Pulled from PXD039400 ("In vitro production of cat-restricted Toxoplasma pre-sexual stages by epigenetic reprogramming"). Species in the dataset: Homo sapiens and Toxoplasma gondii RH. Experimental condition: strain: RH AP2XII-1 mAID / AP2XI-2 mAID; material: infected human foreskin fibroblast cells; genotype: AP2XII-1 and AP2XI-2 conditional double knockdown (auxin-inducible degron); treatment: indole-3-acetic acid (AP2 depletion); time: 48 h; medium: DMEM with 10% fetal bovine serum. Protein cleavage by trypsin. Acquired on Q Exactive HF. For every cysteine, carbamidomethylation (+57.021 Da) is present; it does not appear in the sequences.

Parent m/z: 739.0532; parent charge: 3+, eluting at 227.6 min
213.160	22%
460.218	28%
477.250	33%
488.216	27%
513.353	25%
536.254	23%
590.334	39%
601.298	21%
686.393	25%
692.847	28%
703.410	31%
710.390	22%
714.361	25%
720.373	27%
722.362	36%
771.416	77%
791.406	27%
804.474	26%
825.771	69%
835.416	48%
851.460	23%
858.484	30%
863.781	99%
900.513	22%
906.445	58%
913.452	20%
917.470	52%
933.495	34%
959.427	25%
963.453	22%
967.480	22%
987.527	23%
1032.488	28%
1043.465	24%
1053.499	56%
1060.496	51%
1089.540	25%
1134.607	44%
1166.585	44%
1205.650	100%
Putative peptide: LVIPEGGFPDQEETILLGCK (90%)
Elemental formula: C99H159N23O32S | Monoisotopic mass: 2214.1242 Da | Error: +6.1 ppm | Explained intensity: 18% | Backbone bonds with an ion: 6 of 19 | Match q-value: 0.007 | Species: Toxoplasma gondii | Neutral mass: 2214.138 Da
Fragment assignments: 213.16 -> b2+, 460.22 -> y4-NH3+, 477.25 -> y4+, 590.33 -> y5+, 686.39 -> y6-NH3+, 692.85 -> y12-H2O++, 703.41 -> y6+, 804.47 -> y7+, 933.50 -> y8+